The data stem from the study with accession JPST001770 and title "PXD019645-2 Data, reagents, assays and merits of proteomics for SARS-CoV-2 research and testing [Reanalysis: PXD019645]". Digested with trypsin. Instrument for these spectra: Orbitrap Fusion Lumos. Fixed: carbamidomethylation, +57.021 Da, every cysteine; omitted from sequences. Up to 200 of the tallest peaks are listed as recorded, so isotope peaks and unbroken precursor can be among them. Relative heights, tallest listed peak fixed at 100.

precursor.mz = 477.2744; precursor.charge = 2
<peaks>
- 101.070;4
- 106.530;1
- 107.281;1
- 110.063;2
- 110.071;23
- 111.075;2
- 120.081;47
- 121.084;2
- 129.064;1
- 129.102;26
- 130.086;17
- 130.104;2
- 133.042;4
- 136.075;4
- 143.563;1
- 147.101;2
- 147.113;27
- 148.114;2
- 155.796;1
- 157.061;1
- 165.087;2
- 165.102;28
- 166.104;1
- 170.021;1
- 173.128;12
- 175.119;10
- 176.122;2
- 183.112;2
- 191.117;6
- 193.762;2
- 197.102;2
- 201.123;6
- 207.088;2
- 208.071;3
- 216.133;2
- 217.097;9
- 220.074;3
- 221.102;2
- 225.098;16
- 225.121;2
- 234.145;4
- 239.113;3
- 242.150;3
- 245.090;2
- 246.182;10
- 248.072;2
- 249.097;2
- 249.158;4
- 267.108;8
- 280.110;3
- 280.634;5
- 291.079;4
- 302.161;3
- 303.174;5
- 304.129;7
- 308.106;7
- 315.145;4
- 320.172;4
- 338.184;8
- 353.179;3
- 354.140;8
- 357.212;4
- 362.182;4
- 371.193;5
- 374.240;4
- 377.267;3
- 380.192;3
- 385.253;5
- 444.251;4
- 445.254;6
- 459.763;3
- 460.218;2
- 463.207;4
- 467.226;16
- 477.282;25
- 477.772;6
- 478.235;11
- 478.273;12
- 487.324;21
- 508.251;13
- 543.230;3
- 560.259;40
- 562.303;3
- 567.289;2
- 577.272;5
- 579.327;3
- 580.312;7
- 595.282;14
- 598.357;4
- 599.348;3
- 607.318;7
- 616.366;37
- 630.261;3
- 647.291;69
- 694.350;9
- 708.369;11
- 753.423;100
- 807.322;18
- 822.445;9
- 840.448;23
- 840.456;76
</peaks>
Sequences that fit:
- ISHELQVK (confidence 0.99)
Mods: none
Theoretical neutral mass: 952.5342 Da
Intensity explained: 51%
Backbone bonds with an ion: 7 of 7
Neutral mass: 952.534 Da
Order taken from the database: none
Assignments:
753.42 y6
840.46 y7
616.37 y5
147.11 y1
129.10 y1-H2O
110.07 imm H
487.32 y4
130.09 y1-NH3
467.23 b4
225.10 SH internal
508.25 HELQ internal
173.13 a2
708.37 b6
246.18 y2
822.45 y7-H2O
267.11 HE internal
354.14 SHE internal
338.18 b3
580.31 b5
201.12 b2
371.19 ELQ internal
598.36 y5-H2O
101.07 imm Q
374.24 y3
320.17 b3-H2O
357.21 y3-NH3
362.18 HEL-H2O internal
562.30 b5-H2O
239.11 HE-CO internal
242.15 LQ internal
380.19 HEL internal
249.10 HE-H2O internal
130.10 y1-H2O iso1
197.10 SH-CO internal
183.11 b2-H2O
111.08 imm H iso1
148.11 y1 iso1
207.09 SH-H2O internal